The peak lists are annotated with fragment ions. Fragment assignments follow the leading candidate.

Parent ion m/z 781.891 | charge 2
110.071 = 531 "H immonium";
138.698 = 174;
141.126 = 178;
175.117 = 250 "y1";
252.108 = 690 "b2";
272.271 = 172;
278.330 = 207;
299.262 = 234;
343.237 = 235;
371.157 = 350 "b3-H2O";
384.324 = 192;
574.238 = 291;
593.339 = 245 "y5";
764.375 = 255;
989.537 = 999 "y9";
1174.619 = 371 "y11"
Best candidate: HNHGQPVAEGVVYR
Estimated confidence: 90%
Modifications: none; Molecular formula: C68H103N23O20; Matched intensity: 64%; Cleavages seen: 5 of 13; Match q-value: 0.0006; Source protein: Uncharacterized protein (NITMOv2_3243, A0A0K2GFA2); Protein positions: 260-273; Organism: Nitrospira moscoviensis

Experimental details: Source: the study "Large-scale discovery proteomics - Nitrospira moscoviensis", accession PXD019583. The sample was prepared from Nitrospira moscoviensis. The sample: run type: fraction series; strain: M-1; genome: NZ_CP011801.1; material: cells; medium: NOB mineral salts medium with nitrite; setting: membrane bioreactor, steady state; extract: soluble protein fraction, high pH reversed-phase fractionated; fraction: high pH fraction 3. Proteins were subjected to digestion with trypsin. Instrument for these spectra: Q Exactive.